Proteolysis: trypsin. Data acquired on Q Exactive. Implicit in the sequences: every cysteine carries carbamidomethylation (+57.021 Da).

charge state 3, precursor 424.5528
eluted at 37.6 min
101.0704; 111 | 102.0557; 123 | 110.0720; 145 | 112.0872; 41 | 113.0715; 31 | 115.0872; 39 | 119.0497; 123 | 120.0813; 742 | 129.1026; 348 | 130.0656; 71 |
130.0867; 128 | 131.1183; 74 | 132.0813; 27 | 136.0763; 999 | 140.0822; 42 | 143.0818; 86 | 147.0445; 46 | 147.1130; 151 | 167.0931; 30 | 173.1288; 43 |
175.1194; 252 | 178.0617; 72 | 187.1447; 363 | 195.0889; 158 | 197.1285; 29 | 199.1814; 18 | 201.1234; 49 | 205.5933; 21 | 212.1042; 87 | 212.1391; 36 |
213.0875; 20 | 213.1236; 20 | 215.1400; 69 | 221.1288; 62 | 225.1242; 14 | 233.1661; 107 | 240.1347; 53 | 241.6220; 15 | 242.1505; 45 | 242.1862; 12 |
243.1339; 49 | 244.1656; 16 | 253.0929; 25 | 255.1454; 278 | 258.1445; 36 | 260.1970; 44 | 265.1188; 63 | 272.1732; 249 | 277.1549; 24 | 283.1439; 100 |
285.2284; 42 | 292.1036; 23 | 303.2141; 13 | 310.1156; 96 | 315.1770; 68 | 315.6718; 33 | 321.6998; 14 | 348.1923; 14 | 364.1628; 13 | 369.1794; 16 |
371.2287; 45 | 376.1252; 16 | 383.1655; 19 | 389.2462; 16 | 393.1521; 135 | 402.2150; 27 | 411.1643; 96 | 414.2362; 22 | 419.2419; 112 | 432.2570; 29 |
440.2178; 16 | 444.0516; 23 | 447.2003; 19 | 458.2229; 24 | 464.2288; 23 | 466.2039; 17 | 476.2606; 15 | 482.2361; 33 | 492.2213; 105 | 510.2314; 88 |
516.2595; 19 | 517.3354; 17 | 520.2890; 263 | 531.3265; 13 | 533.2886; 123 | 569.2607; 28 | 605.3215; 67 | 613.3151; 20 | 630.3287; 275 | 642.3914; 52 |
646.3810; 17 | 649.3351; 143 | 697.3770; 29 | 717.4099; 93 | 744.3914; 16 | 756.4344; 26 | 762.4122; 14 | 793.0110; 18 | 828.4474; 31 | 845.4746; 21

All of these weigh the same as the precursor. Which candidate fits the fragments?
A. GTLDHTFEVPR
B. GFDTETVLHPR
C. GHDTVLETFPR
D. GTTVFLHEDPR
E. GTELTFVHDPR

C, sequence GHDTVLETFPR. How many b and y ions does each candidate match? 2 for A, 2 for B, 10 for C, 2 for D and 2 for E.

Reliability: near certain
Peak assignments: y1 = 175.1194 | y2 = 272.1732 | y3 = 419.2419 | y4 = 520.2890 | y5 = 649.3351 | y6 = 762.4122 | b2 = 195.0889 | b3 = 310.1156 | b4 = 411.1643 | b5 = 510.2314 | y2-NH3 = 255.1454 | y3-NH3 = 402.2150 | b3-H2O = 292.1036 | b4-H2O = 393.1521 | b5-H2O = 492.2213 | a2 = 167.0931 | a5 = 482.2361 | imm(E) = 102.0557 | imm(H) = 110.0720 | imm(R-NH3) = 112.0872 | imm(F) = 120.0813